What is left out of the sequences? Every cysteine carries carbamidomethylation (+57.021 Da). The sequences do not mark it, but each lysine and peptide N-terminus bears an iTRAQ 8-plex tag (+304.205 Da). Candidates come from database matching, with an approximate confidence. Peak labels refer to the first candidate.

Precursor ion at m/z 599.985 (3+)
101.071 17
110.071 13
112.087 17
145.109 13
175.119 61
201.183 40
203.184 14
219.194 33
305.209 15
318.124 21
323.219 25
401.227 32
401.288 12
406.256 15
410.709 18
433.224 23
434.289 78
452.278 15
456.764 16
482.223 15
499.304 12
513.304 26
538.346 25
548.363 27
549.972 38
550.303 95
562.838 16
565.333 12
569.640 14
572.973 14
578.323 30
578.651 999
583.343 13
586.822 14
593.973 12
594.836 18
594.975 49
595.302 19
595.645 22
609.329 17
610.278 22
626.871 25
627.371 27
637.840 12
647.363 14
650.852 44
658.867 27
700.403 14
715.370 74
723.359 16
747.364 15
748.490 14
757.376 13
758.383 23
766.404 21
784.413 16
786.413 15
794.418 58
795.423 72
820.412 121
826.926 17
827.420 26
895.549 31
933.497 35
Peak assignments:
mz,ion
578.651,p-CH4SO+++
820.412,y6
175.119,y1
933.497,y7
658.867,b8++
433.224,b4++
610.278,y4
318.124,y2-NH3
594.836,b7++
410.709,y6++
112.087,immonium R-NH3
101.071,immonium Q
609.329,y9++
723.359,y5
406.256,a1
482.223,y3
593.973,p-H2O+++
Candidate: EM(+15.99)QRLPLQFCR
Certainty: 0.99
Modified residues: oxidation on M2
Calculated monoisotopic mass: 1796.9332 Da
Matched intensity: 54%
Bond coverage: 7 of 10
Species: Phaeodactylum tricornutum
Peptide ends: one end was not made by the enzyme
Order not fixed by the main ion series: E1-M2, Q3-R4, F9-C10

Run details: The sample originates from Phaeodactylum tricornutum. Experimental condition: material: cells. Protease for the digest: trypsin. The spectra were recorded on LTQ Orbitrap Velos.